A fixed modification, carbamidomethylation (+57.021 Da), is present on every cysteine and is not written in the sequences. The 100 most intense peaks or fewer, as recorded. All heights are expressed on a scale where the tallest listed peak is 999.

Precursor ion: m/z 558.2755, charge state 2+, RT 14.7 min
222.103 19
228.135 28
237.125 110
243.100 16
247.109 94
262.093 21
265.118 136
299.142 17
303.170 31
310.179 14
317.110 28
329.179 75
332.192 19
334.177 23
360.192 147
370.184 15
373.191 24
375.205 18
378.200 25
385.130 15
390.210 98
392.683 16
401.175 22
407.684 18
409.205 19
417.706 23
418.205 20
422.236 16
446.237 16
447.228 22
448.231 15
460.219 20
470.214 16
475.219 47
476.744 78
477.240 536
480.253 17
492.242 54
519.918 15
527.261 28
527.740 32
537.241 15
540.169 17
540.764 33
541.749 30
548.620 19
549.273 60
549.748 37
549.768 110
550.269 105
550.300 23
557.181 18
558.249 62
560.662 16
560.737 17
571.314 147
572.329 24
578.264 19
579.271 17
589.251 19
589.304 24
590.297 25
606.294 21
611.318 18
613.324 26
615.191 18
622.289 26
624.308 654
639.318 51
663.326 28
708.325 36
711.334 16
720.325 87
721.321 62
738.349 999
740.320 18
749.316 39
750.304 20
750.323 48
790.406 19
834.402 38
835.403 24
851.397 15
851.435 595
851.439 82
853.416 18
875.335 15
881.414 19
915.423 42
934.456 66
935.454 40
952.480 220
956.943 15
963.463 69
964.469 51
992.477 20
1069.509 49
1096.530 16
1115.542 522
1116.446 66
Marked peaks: 390.210 (y4) | 477.240 (y5 +S) | 624.308 (y6 +F) | 738.349 (y7 +N) | 851.435 (y8 +L) | 952.480 (y9 +T) | 476.744 (y9++) | 265.118 (b2 +YT) | 378.200 (b3 +L) | 492.242 (b4 +N) | 639.318 (b5 +F) | 460.219 (y5-NH3) | 606.294 (y6-H2O) | 834.402 (y8-NH3) | 417.706 (y8-NH3++) | 247.109 (b2-H2O) | 360.192 (b3-H2O) | 475.219 (b4-NH3) | 622.289 (b5-NH3) | 708.325 (b6-H2O) | 237.125 (a2) | 611.318 (a5) | 549.273 (p-H2O++) | 549.768 (p-NH3++) | 1115.542 (p) | 228.135 (internal LN) | 329.179 (internal TLN) | 375.205 (internal LNF) | 418.205 (y8-NH3++ 13C) | 550.269 (p-NH3++ 13C) | 835.403 (y8-NH3 13C)
Putative IDs:
1. YTLNFSSGAR | 99%
Chemical formula: C49H74N14O16
Matched intensity: 71%
From protein: OmpA/MotB domain protein (Amuc_0682, B2UPY4)
Species: Akkermansia muciniphila
Observed mass: 1114.536 Da
Residues whose order the peaks leave open: S7-R10

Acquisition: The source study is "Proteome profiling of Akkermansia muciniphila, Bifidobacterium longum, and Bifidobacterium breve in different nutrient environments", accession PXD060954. The sample material stems from Akkermansia muciniphila ATCC BAA-835. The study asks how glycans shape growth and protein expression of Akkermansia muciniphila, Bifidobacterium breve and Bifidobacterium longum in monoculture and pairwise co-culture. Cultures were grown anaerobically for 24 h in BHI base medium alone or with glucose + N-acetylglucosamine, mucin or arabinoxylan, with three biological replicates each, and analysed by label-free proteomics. Sample details: strain: ATCC BAA-835; treatment: monoculture; medium: BHI base medium; material: cell pellet; time: 24 h. Proteolysis was carried out with trypsin. Analysis was carried out on timsTOF Pro.